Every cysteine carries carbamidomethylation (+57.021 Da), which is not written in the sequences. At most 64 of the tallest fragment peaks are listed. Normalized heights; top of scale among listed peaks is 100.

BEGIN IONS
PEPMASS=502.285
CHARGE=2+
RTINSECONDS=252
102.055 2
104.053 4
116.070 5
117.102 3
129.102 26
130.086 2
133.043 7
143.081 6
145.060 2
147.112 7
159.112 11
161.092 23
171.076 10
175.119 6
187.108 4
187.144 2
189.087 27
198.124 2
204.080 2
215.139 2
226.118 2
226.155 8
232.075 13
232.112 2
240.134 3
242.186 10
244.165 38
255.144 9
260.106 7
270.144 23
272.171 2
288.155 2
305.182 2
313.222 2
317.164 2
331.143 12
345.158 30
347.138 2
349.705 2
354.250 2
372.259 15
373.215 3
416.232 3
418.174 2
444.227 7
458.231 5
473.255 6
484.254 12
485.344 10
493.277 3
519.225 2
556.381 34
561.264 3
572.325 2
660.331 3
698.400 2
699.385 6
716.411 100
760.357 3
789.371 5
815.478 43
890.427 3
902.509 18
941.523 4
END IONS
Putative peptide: TSVCALKPK, 0.99
Elemental formula: C43H78N12O13S | Calculated monoisotopic mass: 1002.5532 Da | Share of listed intensity explained: 83% | Bonds covered: 8 of 8 | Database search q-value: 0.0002 | Observed mass: 1002.555 Da | Stretches of unproven order: none
Ions assigned:
m/z 147.112: y1
m/z 244.165: y2
m/z 372.259: y3
m/z 485.344: y4
m/z 556.381: y5
m/z 716.411: y6
m/z 815.478: y7
m/z 902.509: y8
m/z 189.087: b2
m/z 288.155: b3
m/z 519.225: b5
m/z 129.102: y1-18
m/z 130.086: y1-17
m/z 226.155: y2-18
m/z 354.250: y3-18
m/z 699.385: y6-17
m/z 171.076: b2-18
m/z 270.144: b3-18
m/z 161.092: a2
m/z 493.277: parent-18^2
m/z 159.112: SV-28 internal
m/z 187.108: SV internal
m/z 204.080: CA-28 internal
m/z 232.075: CA internal
m/z 232.112: VC-28 internal
m/z 242.186: LK internal
m/z 260.106: VC internal
m/z 313.222: ALK internal
m/z 331.143: VCA internal
m/z 345.158: CAL internal
m/z 347.138: SVC internal
m/z 418.174: SVCA internal
m/z 444.227: VCAL internal
m/z 473.255: CALK internal
m/z 133.043: imm C(cam)

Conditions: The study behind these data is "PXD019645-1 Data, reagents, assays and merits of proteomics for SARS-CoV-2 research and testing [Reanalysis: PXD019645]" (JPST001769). Digestion protease: trypsin. For these measurements the instrument was Orbitrap Fusion Lumos.